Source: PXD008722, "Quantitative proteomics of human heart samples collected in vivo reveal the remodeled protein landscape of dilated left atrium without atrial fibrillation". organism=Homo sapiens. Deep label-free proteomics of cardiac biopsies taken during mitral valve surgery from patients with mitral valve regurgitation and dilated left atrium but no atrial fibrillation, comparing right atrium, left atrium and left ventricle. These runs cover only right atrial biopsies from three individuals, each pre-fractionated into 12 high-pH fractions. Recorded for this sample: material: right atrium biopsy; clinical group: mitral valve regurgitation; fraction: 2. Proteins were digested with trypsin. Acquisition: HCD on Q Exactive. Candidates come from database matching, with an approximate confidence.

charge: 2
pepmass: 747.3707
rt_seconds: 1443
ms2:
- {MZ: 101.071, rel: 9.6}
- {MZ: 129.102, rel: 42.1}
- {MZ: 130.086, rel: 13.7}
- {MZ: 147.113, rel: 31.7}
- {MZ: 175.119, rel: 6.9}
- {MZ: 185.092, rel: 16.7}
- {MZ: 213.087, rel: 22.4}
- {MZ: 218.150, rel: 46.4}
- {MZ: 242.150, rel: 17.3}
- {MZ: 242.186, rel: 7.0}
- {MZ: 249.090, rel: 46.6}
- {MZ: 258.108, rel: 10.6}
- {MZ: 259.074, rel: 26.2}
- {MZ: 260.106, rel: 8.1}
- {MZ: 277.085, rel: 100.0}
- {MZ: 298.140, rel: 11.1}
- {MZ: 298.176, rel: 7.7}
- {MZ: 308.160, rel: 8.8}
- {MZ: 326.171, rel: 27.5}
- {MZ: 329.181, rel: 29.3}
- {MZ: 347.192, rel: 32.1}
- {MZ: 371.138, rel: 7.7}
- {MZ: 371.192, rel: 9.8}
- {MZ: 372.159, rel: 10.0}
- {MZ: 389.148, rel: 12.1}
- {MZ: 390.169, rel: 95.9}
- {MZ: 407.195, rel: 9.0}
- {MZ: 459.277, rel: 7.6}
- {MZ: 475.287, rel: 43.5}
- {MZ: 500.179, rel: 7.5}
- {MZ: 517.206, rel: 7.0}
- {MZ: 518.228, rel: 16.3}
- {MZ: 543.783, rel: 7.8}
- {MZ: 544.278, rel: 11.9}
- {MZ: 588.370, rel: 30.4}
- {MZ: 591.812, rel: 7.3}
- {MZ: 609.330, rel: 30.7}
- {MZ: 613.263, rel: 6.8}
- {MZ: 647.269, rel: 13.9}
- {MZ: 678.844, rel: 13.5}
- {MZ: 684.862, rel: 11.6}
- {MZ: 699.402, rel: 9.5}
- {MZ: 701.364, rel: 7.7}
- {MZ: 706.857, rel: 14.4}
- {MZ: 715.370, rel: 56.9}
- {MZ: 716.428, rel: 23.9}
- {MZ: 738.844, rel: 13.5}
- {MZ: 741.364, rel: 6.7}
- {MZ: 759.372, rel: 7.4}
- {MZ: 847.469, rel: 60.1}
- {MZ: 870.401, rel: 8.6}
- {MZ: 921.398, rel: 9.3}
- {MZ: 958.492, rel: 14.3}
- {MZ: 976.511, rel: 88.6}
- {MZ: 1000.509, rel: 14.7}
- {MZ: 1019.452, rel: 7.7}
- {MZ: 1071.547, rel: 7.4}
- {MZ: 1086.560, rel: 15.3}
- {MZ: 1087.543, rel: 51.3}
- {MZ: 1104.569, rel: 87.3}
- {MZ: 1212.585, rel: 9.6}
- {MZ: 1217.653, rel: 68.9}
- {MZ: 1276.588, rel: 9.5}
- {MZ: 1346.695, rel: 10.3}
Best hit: M[+15.9949]ELQEMQLKEAK
Posterior probability: 0.50
Next best: M[+15.9949]EIQEMQLKEAK [0.50]
The sequence fits with Ile and with Leu.
Measured neutral mass: 1492.727 Da
Peak labels for the first candidate:
m/z 101.07: Imm-Q
m/z 129.10: y1-18
m/z 130.09: y1-17
m/z 147.11: y1
m/z 213.09: b2-64
m/z 218.15: y2
m/z 242.15: internal-LQ
m/z 242.19: internal-LK
m/z 249.09: a2
m/z 258.11: internal-QE
m/z 259.07: b2-18
m/z 260.11: internal-MQ
m/z 277.09: b2
m/z 326.17: b3-64
m/z 329.18: y3-18
m/z 347.19: y3
m/z 371.14: internal-QEM-18
m/z 371.19: internal-ELQ
m/z 372.16: b3-18
m/z 389.15: internal-QEM
m/z 390.17: b3
m/z 475.29: y4
m/z 517.21: internal-QEMQ
m/z 518.23: b4
m/z 543.78: y9-18^2
m/z 544.28: y9-17^2
m/z 588.37: y5
m/z 609.33: y10^2
m/z 647.27: b5
m/z 699.40: y6-17
m/z 715.37: p-64^2
m/z 716.43: y6
m/z 847.47: y7
m/z 976.51: y8
m/z 1019.45: b8
m/z 1086.56: y9-18
m/z 1087.54: y9-17
m/z 1104.57: y9
m/z 1212.59: b10-64
m/z 1217.65: y10
m/z 1276.59: b10
m/z 1346.70: y11